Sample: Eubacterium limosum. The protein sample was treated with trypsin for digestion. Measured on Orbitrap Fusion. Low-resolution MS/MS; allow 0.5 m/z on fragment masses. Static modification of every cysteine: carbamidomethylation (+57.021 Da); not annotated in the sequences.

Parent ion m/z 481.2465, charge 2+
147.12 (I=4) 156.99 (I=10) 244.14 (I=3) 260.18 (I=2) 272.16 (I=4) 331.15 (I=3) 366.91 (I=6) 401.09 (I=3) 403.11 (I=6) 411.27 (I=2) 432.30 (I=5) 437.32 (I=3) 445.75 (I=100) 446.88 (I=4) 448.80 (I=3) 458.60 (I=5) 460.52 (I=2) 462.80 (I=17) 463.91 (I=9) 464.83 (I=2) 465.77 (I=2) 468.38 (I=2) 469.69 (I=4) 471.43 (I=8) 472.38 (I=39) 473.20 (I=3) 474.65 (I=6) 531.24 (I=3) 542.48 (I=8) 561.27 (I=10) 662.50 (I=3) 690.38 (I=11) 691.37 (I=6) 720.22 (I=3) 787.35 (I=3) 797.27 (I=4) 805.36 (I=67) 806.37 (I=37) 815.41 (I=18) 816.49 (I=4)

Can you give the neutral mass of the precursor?
Evaluating 2 × (m/z − 1.00728) gives 960.478 Da.

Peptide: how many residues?
Residue count: 9.

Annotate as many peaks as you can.
147.12 -> y1, 156.99 -> b2, 244.14 -> a3, 260.18 -> y2, 272.16 -> b3, 331.15 -> y3, 401.09 -> b4, 432.30 -> y4, 472.38 -> precursor-H2O^2, 561.27 -> y5, 690.38 -> y6, 691.37 -> y6 isotope, 805.36 -> y7, 806.37 -> y7 isotope, 815.41 -> b8, 816.49 -> b8 isotope

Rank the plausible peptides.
{"GVDEETAIK": "99%"}

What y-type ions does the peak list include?
y1, y2, y3, y4, y5, y6 and y7.

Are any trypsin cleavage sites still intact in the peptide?
None.

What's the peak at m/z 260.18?
m/z 260.18 is due to y2, that is, the last 2 residues (IK), charge 1+.

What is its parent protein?
Penicillin-binding protein 1A (PTZ04_04580, A0ABT5UKU9), residues 318 to 326; number of other genes with the same peptide: 1.